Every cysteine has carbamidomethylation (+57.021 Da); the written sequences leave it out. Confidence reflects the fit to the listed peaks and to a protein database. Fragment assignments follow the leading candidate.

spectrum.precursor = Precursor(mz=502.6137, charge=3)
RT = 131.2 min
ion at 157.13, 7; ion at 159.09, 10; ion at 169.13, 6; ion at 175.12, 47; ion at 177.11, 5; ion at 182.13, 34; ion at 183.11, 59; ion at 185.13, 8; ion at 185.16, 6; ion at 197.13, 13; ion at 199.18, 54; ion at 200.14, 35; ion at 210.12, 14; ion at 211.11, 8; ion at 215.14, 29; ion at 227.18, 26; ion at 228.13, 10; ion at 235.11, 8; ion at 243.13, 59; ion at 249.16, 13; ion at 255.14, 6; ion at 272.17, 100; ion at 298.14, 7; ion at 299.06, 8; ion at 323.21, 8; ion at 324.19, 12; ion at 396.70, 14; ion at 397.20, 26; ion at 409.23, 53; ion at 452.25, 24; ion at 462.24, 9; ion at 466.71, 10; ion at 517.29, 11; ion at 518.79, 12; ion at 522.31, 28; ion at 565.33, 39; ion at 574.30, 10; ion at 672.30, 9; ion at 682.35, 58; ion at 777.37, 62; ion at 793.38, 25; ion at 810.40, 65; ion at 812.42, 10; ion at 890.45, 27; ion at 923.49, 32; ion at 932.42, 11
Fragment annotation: 175.12 -> y1 +R, 272.17 -> y2 +P, 409.23 -> y3 +H, 522.31 -> y4 +L, 682.35 -> y5 +C, 810.40 -> y6 +Q, 923.49 -> y7 +I, 462.24 -> y7++, 518.79 -> y8++ +L, 228.13 -> b2 +QV, 255.14 -> y2-NH3, 793.38 -> y6-NH3, 397.20 -> y6-NH3++, 574.30 -> y9-H2O++, 210.12 -> b2-H2O, 211.11 -> b2-NH3, 323.21 -> b3-H2O, 324.19 -> b3-NH3, 452.25 -> b4-H2O, 565.33 -> b5-H2O, 200.14 -> a2, 199.18 -> int. LI-CO, 215.14 -> int. IE-CO, 227.18 -> int. LI, 243.13 -> int. IE
Best match: QVIELIQCLHPR
Confidence in the match: 0.99
Also possible: none
Mods: only the fixed ones
Intensity explained: 70%
From protein: RNA polymerase sigma-54 factor (rpoN, P49988)
Species: Pseudomonas aeruginosa
Order not shown by the fragments: Q1-V2, I3-E4

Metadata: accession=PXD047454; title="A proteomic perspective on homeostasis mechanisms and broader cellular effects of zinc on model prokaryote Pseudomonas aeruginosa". The sample originates from Pseudomonas aeruginosa PAO1. Cell pellets lysed in HEPES/SDS, benzonase, DTT/iodoacetamide, magnetic bead (SP3-like) clean-up, trypsin digestion; C18 nanoLC 240-min gradient on Q Exactive, DDA top10 and DIA 24 m/z windows. Recorded for this sample: material: cells; medium: M9 minimal medium; time: 16 h (mid-log phase). Cleavage enzyme: trypsin. Acquisition was done on Q Exactive.